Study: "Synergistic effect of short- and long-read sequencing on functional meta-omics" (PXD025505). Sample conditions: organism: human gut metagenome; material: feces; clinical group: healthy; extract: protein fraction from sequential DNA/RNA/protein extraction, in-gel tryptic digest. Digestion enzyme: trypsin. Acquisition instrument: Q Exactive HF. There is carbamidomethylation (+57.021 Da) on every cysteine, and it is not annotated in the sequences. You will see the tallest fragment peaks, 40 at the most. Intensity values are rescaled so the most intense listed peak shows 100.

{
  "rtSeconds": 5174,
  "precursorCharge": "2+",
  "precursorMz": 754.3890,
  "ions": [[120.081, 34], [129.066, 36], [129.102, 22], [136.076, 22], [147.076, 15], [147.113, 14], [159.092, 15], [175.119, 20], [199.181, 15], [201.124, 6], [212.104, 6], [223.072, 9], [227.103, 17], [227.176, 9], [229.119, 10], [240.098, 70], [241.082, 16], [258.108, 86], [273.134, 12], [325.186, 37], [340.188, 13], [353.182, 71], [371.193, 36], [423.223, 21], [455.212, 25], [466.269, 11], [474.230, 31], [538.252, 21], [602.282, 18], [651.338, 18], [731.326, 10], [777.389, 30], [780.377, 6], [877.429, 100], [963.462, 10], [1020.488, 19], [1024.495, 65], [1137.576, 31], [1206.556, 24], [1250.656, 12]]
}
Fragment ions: y1 +K at 147.113, y3 +FE at 423.223, y4 +D at 538.252, y5 +I at 651.338, y6 +E at 780.377, y7 +P at 877.429, y8 +F at 1024.495, y9 +I at 1137.576, y10 +I at 1250.656, b2 +EQ at 258.108, b3 +I at 371.193, y1-H2O at 129.102, b2-H2O at 240.098, b2-NH3 at 241.082, b3-H2O at 353.182, b4-H2O at 466.269, int. II-CO at 199.181, int. ID-CO at 201.124, int. PE at 227.103, int. II at 227.176, int. ID at 229.119, int. PEI at 340.188, int. PEID at 455.212, int. PEIDF at 602.282, int. PEIDFE at 731.326, Imm-F at 120.081
Peptide call: EQIIFPEIDFEK
Est. probability: 0.99
Elemental formula: C71H106N14O22
Calculated monoisotopic mass: 1506.7606 Da
Bond coverage: 9 of 11
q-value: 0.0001
Residues the ladder does not order: E1-Q2, F10-E11